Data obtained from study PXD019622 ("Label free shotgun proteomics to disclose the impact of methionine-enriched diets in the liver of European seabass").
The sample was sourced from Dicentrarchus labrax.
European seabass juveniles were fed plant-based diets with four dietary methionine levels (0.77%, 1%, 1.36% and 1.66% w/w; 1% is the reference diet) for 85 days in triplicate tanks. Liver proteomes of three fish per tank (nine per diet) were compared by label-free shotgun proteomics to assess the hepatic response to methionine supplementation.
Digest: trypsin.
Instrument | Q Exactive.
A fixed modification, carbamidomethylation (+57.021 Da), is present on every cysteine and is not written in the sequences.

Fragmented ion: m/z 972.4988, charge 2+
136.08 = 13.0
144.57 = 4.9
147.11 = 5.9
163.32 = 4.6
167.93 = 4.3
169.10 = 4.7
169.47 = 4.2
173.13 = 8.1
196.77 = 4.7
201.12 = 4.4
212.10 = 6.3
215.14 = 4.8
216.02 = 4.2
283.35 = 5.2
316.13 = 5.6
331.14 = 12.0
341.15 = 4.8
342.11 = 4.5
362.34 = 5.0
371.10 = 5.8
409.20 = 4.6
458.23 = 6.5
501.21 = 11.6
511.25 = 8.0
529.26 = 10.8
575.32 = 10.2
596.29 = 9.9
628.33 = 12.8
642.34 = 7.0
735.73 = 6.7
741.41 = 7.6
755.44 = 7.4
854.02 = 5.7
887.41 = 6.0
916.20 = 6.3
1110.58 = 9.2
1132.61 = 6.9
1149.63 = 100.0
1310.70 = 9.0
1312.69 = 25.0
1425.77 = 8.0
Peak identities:
755.44,y6
1149.63,y10
575.32,y10^2
1312.69,y11 +Y
1425.77,y12 +L
1132.61,y10-NH3
501.21,b5-H2O
169.10,int(AP)
331.14,int(CGL)
136.08,imm. Y
Candidate sequences:
* STCGLLYPPEAPELQIR [0.90]
Modified residues: only the fixed ones
Chemical formula: C86H138N22O27S
Calculated monoisotopic mass: 1942.9822 Da
Share of listed intensity explained: 50%
Source protein: Trafficking protein particle complex subunit 8 (trappc8, A0A8C4HW93)
Position in protein: 442-458
Organism: Dicentrarchus labrax